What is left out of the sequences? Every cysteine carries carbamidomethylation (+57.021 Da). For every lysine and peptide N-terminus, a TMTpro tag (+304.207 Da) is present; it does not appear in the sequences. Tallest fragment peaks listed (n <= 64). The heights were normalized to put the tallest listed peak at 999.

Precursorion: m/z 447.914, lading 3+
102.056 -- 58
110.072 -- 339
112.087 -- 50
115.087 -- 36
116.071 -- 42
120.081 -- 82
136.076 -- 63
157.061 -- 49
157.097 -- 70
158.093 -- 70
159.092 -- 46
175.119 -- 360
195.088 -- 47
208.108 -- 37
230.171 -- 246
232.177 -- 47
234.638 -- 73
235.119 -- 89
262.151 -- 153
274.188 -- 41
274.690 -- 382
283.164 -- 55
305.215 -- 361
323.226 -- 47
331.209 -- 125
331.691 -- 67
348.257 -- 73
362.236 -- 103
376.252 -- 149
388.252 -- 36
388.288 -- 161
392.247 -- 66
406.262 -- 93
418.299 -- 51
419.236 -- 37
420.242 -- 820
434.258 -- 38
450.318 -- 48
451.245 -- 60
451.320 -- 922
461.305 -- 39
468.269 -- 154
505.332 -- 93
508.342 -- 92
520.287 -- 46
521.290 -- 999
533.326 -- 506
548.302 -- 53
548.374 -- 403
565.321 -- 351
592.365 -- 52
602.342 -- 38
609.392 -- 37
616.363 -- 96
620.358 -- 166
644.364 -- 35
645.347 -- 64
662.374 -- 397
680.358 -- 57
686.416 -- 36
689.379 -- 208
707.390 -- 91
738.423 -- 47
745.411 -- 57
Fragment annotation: 110.072 = immonium H, 112.087 = immonium R-NH3, 158.093 = y1-NH3, 175.119 = y1, 234.638 = y4^2+, 274.188 = y2, 283.164 = y5^2+, 305.215 = tag ion, 331.209 = y3, 331.691 = y6^2+, 392.247 = a1, 420.242 = b1, 451.245 = y4-NH3, 468.269 = y4, 505.332 = a2, 533.326 = b2, 565.321 = y5, 616.363 = b3-CH4SO, 645.347 = y6-NH3, 662.374 = y6, 680.358 = b3, 745.411 = y7-CH4SO
Matches:
  DIM[+15.9949]PPHGVR (0.99)
Mods: oxidation on M3 | Observed mass: 1340.720 Da | Order not shown by the fragments: none

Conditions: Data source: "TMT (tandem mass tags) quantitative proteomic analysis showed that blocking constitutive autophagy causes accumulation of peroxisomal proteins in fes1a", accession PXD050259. Sampled organism(s): Arabidopsis thaliana. Proteolysis: trypsin. Instrument = Q Exactive HF; fragmentation = HCD.